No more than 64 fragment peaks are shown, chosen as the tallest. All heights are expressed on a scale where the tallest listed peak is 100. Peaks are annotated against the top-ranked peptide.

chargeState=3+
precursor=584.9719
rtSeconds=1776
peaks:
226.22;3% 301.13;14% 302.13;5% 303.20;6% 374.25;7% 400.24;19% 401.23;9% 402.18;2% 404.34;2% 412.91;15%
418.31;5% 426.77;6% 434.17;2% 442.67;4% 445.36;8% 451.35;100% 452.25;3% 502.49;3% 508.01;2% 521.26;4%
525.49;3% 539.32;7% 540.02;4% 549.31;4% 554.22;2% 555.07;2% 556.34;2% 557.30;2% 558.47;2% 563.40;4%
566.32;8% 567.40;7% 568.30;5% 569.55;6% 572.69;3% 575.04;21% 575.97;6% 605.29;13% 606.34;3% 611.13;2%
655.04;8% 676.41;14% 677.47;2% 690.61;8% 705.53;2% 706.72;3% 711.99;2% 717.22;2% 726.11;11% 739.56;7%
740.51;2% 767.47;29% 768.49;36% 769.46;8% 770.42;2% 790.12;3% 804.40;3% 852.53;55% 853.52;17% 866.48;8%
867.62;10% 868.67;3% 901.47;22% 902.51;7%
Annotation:
303.20,y3
374.25,y4
445.36,y5
605.29,y6
676.41,y7
804.40,y8
901.47,y9
451.35,y9²⁺
508.01,y10²⁺
739.56,b7
852.53,b8
426.77,b8²⁺
539.32,b10²⁺
575.04,b11²⁺
655.04,b12²⁺
690.61,b13²⁺
726.11,b14²⁺
790.12,b16²⁺
606.34,y6 isotope
677.47,y7 isotope
740.51,b7 isotope
853.52,b8 isotope
902.51,y9 isotope
Possible sequences:
1. FGVHLNALPQAC[Carbamidomethyl]AAGAR, very high
Theoretical neutral mass: 1751.8890 Da
Precursor mass error: +2.8 ppm
Intensity explained: 56%
Cleavages seen: 9 of 16
Protein match: Uncharacterized GMC-type oxidoreductase Rv0492c (Rv0492c, P9WMV7)
Taxon: Mycobacterium tuberculosis
Order taken from the database: F1-A7, G15-A16

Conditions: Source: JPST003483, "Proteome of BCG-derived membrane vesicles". The sample was prepared from Mycobacterium tuberculosis variant bovis BCG. Conditions of this sample: strain: BCG; material: membrane vesicles; extract: SDS-PAGE in-gel tryptic digest. Digestion enzyme: trypsin. Measured on LTQ Orbitrap Velos Pro. MS2 resolution: low (0.5 m/z tolerance).